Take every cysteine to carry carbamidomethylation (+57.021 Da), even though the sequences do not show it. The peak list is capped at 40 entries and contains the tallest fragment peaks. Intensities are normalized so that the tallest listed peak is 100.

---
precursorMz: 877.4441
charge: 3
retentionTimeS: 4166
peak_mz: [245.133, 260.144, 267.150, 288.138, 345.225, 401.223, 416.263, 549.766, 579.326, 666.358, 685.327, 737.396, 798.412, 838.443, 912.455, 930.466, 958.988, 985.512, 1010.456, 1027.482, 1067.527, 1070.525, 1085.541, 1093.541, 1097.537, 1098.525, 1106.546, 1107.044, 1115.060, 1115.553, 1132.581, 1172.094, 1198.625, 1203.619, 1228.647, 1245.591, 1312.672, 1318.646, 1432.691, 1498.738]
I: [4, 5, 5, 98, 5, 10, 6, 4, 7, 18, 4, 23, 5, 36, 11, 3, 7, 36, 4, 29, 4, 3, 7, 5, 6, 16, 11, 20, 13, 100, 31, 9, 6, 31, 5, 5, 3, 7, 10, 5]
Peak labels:
- 345.225: y3 +GLR
- 416.263: y4 +A
- 579.326: y5 +Y
- 666.358: y6 +S
- 737.396: y7 +A
- 838.443: y8 +T
- 985.512: y9 +F
- 1132.581: y10 +F
- 1203.619: y11 +A
- 1115.060: y20^2
- 1498.738: b13
- 1115.553: y10-NH3
- 1106.546: y20-NH3^2
- 685.327: PTDRNT internal
- 1107.044: y20-NH3^2+i
Possible sequences:
1) [Formyl]-M[Oxidation]LLPTDRNTLNNAFFTASYAGLR, 0.35

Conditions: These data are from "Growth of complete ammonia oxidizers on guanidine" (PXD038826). The sample comes from Candidatus Nitrospira inopinata. The proteins had been digested by trypsin. MS/MS on Q Exactive HF, fragmentation by HCD.